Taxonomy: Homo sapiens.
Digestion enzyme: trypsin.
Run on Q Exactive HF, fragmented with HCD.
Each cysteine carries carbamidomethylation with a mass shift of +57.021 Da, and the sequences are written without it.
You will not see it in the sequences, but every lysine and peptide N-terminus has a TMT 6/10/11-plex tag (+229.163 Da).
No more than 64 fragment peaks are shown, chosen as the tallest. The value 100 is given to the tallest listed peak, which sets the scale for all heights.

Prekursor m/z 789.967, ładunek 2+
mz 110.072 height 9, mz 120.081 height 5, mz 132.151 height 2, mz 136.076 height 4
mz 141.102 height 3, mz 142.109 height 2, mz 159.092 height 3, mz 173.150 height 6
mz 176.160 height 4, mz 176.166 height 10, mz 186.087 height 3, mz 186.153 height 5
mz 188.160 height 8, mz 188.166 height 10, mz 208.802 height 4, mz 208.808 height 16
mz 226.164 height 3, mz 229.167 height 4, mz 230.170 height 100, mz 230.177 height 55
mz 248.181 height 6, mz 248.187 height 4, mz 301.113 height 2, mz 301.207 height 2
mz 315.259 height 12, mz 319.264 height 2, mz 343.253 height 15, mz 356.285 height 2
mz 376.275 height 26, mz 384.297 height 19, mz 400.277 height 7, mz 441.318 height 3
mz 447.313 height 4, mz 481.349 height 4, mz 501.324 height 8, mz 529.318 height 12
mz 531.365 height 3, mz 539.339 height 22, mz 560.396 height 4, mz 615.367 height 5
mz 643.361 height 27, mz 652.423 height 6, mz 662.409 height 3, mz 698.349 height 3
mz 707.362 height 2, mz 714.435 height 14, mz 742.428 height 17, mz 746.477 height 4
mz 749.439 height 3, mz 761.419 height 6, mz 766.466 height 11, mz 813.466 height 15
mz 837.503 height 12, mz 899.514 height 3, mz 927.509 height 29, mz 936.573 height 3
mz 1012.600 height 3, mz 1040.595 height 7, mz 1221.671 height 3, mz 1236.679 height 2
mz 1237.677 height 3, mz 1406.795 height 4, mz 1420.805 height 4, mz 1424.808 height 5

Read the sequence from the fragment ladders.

The neutral mass calculated from the precursor m/z 789.967 and charge 2+ is 1577.919 Da.

y series (read from the C-terminus; start 19.018, water plus a proton):
y1 376.275: +357.257 = K(+229.16)
y2 539.339: +163.064 = Y
y3 652.423: +113.084 = L/I
y4 766.466: +114.043 = N
y5 837.503: +71.037 = A
y6 936.573: +99.070 = V
y 1236.679: +300.106 = a gap that could be H + Y, or N + W
Mass difference, last y ion to MH+: 342.25 = L/I with the terminal +229.16

b series, N-terminal end first, starting from the mass of a proton (1.007):
b1 343.253: +342.246 = L/I with the terminal +229.16
b2 400.277: +57.024 = G
b3 529.318: +129.041 = E
b4 643.361: +114.043 = N
b5 742.428: +99.067 = V
b6 813.466: +71.038 = A
b7 927.509: +114.043 = N
b8 1040.595: +113.086 = L/I
Subtract the last b ion from the whole peptide (MH+, less water): 520.32 = a gap that could be K(+229.16) + Y

Peptide match LGENVANIYK; calc. mass 1577.918 Da. The ladders do not distinguish L from I.

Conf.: near certain
What each peak is: 136.076 is imm. Y; 230.170 is whole tag; 301.113 is internal GEN; 315.259 is a(1); 343.253 is b(1); 376.275 is y(1); 400.277 is b(2); 501.324 is a(3); 529.318 is b(3); 539.339 is y(2); 615.367 is a(4); 643.361 is b(4); 652.423 is y(3); 714.435 is a(5); 742.428 is b(5); 749.439 is y(4)-NH3; 766.466 is y(4); 813.466 is b(6); 837.503 is y(5); 899.514 is a(7); 927.509 is b(7); 936.573 is y(6); 1012.600 is a(8); 1040.595 is b(8); 1236.679 is y(9); 1237.677 is y(9) isotope